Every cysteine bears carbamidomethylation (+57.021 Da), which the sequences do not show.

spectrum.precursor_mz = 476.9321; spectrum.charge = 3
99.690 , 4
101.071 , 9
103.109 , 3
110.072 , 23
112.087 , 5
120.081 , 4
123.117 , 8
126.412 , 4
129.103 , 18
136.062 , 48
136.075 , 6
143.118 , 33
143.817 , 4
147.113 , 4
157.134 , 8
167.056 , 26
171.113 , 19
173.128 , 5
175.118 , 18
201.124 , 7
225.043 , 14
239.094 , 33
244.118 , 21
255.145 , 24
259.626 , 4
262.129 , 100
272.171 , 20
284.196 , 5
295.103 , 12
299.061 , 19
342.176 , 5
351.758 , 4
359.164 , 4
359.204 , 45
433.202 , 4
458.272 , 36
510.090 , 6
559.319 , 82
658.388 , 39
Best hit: VAIAGSGSQVTVSPR
Chance of being right: 0.99
Molecular formula: C60H105N19O21 | Matched intensity: 48% | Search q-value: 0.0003 | Order not shown by the fragments: V1-A2, A4-Q9
Peak labels: Imm-Q at 101.071 | Imm-R-NH3 at 112.087 | a2 at 143.118 | b2 at 171.113 | internal VT-CO at 173.128 | y1 at 175.118 | internal VT at 201.124 | y2-NH3 at 255.145 | y2 at 272.171 | b3 at 284.196 | y3-NH3 at 342.176 | y3 at 359.204 | y4 at 458.272 | y5 at 559.319 | y6 at 658.388

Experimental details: Runs appear to be phosphoproteomic analyses (HAMMOC phosphopeptide enrichment) of Klebsiella pneumoniae and a magA-related sample. Phosphopeptide enrichment by HAMMOC; proteomics LC-MS/MS processed with MaxQuant. Protein digestion was performed with trypsin.